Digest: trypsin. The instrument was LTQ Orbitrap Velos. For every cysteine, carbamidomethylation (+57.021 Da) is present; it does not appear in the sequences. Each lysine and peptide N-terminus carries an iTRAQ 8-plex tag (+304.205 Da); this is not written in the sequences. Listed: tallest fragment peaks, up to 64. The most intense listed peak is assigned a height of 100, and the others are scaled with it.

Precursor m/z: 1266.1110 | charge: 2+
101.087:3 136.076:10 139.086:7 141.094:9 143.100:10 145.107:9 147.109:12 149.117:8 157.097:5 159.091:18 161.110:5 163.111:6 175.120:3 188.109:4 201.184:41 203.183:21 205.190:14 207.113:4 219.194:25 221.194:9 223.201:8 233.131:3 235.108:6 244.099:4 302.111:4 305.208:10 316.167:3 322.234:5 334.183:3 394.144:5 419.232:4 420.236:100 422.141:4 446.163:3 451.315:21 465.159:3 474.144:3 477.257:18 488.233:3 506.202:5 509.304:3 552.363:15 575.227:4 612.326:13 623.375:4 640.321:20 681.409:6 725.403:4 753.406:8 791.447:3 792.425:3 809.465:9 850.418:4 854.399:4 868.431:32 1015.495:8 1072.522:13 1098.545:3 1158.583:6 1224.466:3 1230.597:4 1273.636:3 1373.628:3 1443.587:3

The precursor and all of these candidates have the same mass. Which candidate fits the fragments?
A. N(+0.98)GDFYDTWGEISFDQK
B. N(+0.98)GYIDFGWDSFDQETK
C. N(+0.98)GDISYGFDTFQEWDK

Pick B, N(+0.98)GYIDFGWDSFDQETK. How many b and y ions match? 3 for A, 14 for B and 3 for C.

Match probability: 0.99
Assigned peaks: 136.076 immonium Y, 159.091 immonium W, 207.113 internal SF-CO, 235.108 internal SF, 302.111 internal WD, 420.236 b1, 446.163 internal GWDS, 451.315 y1, 465.159 internal DSFD, 477.257 b2, 506.202 internal DFGW, 552.363 y2, 612.326 a3, 640.321 b3, 681.409 y3, 753.406 b4, 791.447 y4-H2O, 792.425 y4-NH3, 809.465 y4, 850.418 b5-H2O, 868.431 b5, 1015.495 b6, 1072.522 b7, 1158.583 y7, 1273.636 y8, 1373.628 b9